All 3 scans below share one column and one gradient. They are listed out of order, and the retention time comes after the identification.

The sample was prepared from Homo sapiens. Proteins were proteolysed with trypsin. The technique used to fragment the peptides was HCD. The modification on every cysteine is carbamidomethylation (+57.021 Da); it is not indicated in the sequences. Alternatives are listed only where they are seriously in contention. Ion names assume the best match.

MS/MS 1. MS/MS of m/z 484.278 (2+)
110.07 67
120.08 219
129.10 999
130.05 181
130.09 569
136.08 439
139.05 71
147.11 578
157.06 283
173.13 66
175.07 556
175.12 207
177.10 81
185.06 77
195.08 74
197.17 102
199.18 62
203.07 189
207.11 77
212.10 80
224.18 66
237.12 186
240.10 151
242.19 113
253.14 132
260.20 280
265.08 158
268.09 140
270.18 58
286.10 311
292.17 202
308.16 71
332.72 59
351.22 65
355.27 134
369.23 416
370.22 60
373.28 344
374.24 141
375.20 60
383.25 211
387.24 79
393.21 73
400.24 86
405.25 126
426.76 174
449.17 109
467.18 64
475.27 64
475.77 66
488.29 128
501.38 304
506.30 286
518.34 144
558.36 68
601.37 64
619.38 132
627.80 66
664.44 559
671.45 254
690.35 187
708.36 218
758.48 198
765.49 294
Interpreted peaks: 129.10 (y1-H2O), 130.09 (y1-NH3), 136.08 (imm Y), 147.11 (y1), 175.07 (a2), 185.06 (b2-H2O), 203.07 (b2), 242.19 (y2-H2O), 260.20 (y2), 286.10 (b3-H2O), 292.17 (internal YK), 332.72 (y5 2+), 355.27 (y3-H2O), 373.28 (y3), 374.24 (y6-H2O 2+), 375.20 (internal TYK-H2O), 383.25 (y6 2+), 393.21 (internal TYK), 405.25 (internal YKL), 426.76 (y7 2+), 449.17 (b4-H2O), 467.18 (b4), 475.27 (precursor-H2O 2+), 475.77 (precursor-H2O 2+ M+1), 501.38 (y4), 506.30 (internal TYKL), 518.34 (internal YKLL), 664.44 (y5), 690.35 (b6-H2O), 708.36 (b6), 765.49 (y6)
Possible sequences: {"DSTYKLLK": "firm"}
RT: 30.8 min

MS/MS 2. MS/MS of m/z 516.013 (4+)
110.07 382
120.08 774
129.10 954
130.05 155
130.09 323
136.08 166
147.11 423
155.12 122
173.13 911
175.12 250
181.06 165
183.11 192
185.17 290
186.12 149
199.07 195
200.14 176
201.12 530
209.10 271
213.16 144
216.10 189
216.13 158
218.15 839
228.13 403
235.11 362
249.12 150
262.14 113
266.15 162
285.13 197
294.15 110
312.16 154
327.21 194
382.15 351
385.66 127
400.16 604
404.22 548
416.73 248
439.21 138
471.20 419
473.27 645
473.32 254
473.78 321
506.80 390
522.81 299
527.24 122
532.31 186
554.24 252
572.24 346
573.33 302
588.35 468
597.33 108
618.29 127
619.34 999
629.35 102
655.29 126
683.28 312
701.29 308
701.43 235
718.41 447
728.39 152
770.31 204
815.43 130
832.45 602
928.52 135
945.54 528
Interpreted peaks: 110.07 (imm H), 120.08 (imm F), 129.10 (y1-H2O), 130.09 (y1-NH3), 147.11 (y1), 185.17 (internal VL-CO), 186.12 (internal KG), 200.14 (y2-H2O), 201.12 (y2-NH3), 209.10 (internal HA), 213.16 (internal VL), 216.10 (internal SQ), 216.13 (internal SK), 218.15 (y2), 228.13 (internal LN), 235.11 (a2), 285.13 (internal FH), 327.21 (internal VLN), 382.15 (b3-H2O), 385.66 (b7-H2O 2+), 400.16 (b3), 404.22 (y4), 416.73 (y8 2+), 471.20 (b4), 473.27 (y9 2+), 522.81 (y10 2+), 532.31 (y5), 554.24 (b5-H2O), 572.24 (b5), 573.33 (y11 2+), 619.34 (y6), 683.28 (b6-H2O), 701.29 (b6), 718.41 (y7), 770.31 (b7-H2O), 815.43 (y8-NH3), 832.45 (y8), 928.52 (y9-NH3), 945.54 (y9)
Possible sequences: {"DFHATESQTVLNVSKGEAK": "firm"}
RT: 33.6 min

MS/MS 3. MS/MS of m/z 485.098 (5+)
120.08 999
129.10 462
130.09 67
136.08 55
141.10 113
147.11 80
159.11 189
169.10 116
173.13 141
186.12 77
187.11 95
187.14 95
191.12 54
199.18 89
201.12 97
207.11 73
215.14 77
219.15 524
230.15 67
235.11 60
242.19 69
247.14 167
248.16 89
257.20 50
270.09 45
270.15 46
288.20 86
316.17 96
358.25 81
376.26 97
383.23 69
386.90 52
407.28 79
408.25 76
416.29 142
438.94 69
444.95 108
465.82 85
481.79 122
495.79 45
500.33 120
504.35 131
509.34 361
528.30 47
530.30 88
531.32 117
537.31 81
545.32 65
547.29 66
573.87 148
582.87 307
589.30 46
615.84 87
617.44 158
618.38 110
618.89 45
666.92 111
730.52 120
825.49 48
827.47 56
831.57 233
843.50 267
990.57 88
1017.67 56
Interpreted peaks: 120.08 (imm F), 129.10 (y1-H2O), 130.09 (y1-NH3), 141.10 (internal PA-CO), 147.11 (y1), 159.11 (internal SV-CO), 169.10 (internal PA), 173.13 (internal IS-CO), 186.12 (internal GK), 187.11 (internal SV), 187.14 (internal TL-CO), 201.12 (internal IS), 207.11 (internal FS-CO), 215.14 (internal TL), 219.15 (a2), 230.15 (y2-H2O), 235.11 (internal FS), 242.19 (internal KI), 247.14 (b2), 248.16 (y2), 257.20 (internal KK), 316.17 (internal PAF), 358.25 (y3-H2O), 376.26 (y3), 407.28 (y7-H2O 2+), 416.29 (y7 2+), 444.95 (y12 3+), 465.82 (y8 2+), 500.33 (y9-H2O 2+), 504.35 (y4), 509.34 (y9 2+), 545.32 (b10 2+), 547.29 (b5), 573.87 (y10-H2O 2+), 582.87 (y10 2+), 617.44 (y5), 666.92 (y12 2+), 730.52 (y6), 831.57 (y7), 1017.67 (y9)
Possible sequences: {"VFGKDTKISIPAFSVTLIKKTK": "firm"}
RT: 44.0 min